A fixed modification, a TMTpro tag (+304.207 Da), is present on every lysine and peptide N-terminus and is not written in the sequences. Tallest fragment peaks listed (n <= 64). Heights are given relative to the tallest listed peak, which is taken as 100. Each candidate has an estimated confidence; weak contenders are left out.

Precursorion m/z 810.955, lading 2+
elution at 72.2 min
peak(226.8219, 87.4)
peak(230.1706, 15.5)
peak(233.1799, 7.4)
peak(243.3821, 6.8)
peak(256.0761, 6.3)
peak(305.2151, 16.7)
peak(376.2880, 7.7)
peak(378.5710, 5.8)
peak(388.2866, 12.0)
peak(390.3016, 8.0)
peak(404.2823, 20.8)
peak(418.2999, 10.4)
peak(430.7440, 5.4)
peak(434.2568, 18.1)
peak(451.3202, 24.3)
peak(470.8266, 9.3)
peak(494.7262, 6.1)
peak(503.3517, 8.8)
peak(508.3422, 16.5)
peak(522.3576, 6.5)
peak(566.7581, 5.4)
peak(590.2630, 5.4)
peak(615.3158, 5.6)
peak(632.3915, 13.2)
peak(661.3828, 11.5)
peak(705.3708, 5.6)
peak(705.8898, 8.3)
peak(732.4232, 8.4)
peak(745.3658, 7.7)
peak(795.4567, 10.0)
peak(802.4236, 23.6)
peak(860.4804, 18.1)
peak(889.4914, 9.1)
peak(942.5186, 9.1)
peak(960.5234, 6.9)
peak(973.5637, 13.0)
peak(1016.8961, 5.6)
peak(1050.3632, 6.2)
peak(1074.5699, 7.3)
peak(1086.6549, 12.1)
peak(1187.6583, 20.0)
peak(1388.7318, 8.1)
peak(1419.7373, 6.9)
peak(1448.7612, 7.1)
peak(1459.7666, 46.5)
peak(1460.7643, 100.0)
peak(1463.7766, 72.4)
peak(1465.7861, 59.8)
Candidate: ELNAQILQMTR, probability 99%
Modified residues: only the fixed ones; Elemental formula: C63[13C]7H122N18[15N]2O21S; Calculated monoisotopic mass: 1619.8990 Da; Explained intensity: 18%; Bonds covered: 7 of 10; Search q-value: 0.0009; Organism: Bdellovibrio bacteriovorus; Precursor neutral mass: 1619.895 Da; Order not fixed by the main ion series: Q8-R11
Annotated peaks:
1187.66,y10+
434.26,b1+
860.48,b5+
305.22,cleaved tag
973.56,b6+
1086.65,b7+
661.38,b3+
889.49,y7+
942.52,y8-H2O+
732.42,b4+
1074.57,y9+
960.52,y8+

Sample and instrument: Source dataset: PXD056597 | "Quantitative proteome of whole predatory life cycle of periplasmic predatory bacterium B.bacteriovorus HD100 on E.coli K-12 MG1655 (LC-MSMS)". The sample analysed here came from Bdellovibrio bacteriovorus HD100. The sample: strain: HD100 and K-12 MG1655; material: cell pellet; genotype: wild type; medium: Ca/HEPES buffer. Enzymatic digestion was performed using trypsin. Acquisition instrument: Orbitrap Fusion Lumos.